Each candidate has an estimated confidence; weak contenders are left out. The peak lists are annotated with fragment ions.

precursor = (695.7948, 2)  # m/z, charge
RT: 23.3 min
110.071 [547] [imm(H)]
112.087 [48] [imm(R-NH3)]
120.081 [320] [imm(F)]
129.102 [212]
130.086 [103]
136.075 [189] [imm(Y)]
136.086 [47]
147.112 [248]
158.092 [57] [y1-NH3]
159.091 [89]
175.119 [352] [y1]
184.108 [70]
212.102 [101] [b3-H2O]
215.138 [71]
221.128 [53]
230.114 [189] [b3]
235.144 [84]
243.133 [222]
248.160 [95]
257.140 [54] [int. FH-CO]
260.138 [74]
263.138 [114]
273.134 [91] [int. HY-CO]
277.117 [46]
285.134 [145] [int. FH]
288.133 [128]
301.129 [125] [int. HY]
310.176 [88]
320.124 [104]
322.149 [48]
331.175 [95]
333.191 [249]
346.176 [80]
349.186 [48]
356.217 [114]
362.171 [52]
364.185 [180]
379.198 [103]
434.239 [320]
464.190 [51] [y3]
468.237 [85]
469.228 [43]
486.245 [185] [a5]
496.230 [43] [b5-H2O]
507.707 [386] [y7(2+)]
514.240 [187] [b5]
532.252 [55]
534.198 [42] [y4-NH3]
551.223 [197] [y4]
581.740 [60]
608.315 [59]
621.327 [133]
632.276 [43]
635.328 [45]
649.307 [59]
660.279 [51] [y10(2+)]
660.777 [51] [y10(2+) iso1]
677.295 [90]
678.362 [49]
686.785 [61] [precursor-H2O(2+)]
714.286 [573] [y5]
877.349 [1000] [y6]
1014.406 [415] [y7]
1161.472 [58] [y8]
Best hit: AGTFHYYSC[Carbamidomethyl]ER (prob. 99%)
PTMs: carbamidomethylation on C9
Formula: C61H83N17O19S
Error: -1.5 ppm
Matched intensity: 59%
Taxon: Homo sapiens
Observed mass: 1389.575 Da
Residues whose order the peaks leave open: G2-T3, C9-E10

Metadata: The biological material was derived from Homo sapiens. Cells lysed in 8 M urea with iodoacetamide, sequential Lys-C/trypsin in-solution digestion, C18 Sep-Pak cleanup, 24 reversed-phase peptide fractions, LC-MS/MS on Q Exactive, Mascot search against Swiss-Prot. Note that fragmentation was by HCD.